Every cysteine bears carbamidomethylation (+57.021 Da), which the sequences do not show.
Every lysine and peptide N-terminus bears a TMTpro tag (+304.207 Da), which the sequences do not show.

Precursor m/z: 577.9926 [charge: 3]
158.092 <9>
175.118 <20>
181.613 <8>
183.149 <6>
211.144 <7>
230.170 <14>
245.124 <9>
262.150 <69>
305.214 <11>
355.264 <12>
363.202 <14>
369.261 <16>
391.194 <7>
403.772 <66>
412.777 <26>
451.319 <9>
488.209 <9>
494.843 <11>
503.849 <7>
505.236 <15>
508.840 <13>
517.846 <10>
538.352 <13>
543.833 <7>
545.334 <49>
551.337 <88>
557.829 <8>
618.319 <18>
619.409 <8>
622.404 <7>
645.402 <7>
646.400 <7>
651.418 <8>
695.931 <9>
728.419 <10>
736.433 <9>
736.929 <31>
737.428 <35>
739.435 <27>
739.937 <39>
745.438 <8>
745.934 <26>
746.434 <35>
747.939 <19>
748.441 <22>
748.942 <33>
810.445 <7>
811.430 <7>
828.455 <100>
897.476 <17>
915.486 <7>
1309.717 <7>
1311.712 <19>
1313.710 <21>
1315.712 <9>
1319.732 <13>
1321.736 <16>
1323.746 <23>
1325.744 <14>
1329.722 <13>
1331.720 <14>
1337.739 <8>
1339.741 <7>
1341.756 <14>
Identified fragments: 175.118 [y1 +R] | 262.150 [y2 +S] | 391.194 [y3 +E] | 505.236 [y4 +N] | 618.319 [y5 +I] | 828.455 [y7 +PI] | 369.261 [b1(2+) +K] | 557.829 [b4(2+) +S[+79.9663]PI] | 158.092 [y1-17] | 245.124 [y2-17] | 488.209 [y4-17] | 810.445 [y7-18] | 811.430 [y7-17] | 897.476 [y8-98] | 403.772 [b2-98(2+)] | 508.840 [b4-98(2+)] | 622.404 [b6-98(2+)] | 545.334 [prec-98(3+)] | 305.214 [tag ion]
Best candidate: KS[+79.9663]PIINESR
Est. probability: 99%
Modifications: phosphorylation on S2; Chemical formula: C60[13C]14H129N16[15N]4O24P; Share of listed intensity explained: 38%; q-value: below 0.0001; Measured neutral mass: 1730.956 Da

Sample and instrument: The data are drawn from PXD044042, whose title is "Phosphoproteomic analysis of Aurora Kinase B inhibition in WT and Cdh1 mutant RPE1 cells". Derived from Homo sapiens. Recorded for this sample: strain: RPE1; material: cells; tmt mix: wild type and Cdh1 mutant, barasertib and untreated. Digested with trypsin. Fragmentation was carried out by HCD, with Orbitrap Eclipse as the instrument.